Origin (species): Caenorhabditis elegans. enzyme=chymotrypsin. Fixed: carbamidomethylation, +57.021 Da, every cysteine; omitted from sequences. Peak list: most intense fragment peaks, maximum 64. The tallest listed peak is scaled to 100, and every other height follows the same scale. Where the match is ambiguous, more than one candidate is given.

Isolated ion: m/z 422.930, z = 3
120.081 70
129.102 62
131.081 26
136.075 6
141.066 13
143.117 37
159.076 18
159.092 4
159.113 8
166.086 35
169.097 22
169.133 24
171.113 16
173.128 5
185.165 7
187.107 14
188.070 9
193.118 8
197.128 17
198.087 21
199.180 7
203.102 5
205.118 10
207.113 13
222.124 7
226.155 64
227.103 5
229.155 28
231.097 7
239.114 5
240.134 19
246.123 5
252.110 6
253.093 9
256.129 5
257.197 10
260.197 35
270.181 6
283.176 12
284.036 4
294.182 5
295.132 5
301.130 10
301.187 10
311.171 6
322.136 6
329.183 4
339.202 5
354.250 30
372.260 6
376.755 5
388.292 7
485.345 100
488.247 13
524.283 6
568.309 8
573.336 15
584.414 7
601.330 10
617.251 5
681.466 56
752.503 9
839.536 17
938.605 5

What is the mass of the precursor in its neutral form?
Computed: 1265.768 Da. Method: (m/z − 1.00728) × 3.

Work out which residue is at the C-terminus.
L/I = leucine or isoleucine.

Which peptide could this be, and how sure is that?
#1 GTGIVSAPVPKKL, probability 99%

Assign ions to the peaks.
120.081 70 ?
129.102 62 ?
131.081 26 a2
136.075 6 ?
141.066 13 b2-H2O
143.117 37 ?
159.076 18 b2
159.092 4 ?
159.113 8 ?
166.086 35 ?
169.097 22 ?
169.133 24 ?
171.113 16 ?
173.128 5 ?
185.165 7 ?
187.107 14 ?
188.070 9 ?
193.118 8 ?
197.128 17 ?
198.087 21 b3-H2O
199.180 7 ?
203.102 5 ?
205.118 10 ?
207.113 13 ?
222.124 7 ?
226.155 64 ?
227.103 5 ?
229.155 28 ?
231.097 7 ?
239.114 5 ?
240.134 19 ?
246.123 5 ?
252.110 6 ?
253.093 9 ?
256.129 5 int SAP
257.197 10 ?
260.197 35 y2
270.181 6 int GIV
283.176 12 ?
284.036 4 ?
294.182 5 int PVP
295.132 5 ?
301.130 10 ?
301.187 10 a4
311.171 6 b4-H2O
322.136 6 ?
329.183 4 b4
339.202 5 ?
354.250 30 int PKK
372.260 6 ?
376.755 5 y7++
388.292 7 y3
485.345 100 y4
488.247 13 ?
524.283 6 ?
568.309 8 b7-H2O
573.336 15 ?
584.414 7 y5
601.330 10 ?
617.251 5 ?
681.466 56 y6
752.503 9 y7
839.536 17 y8
938.605 5 y9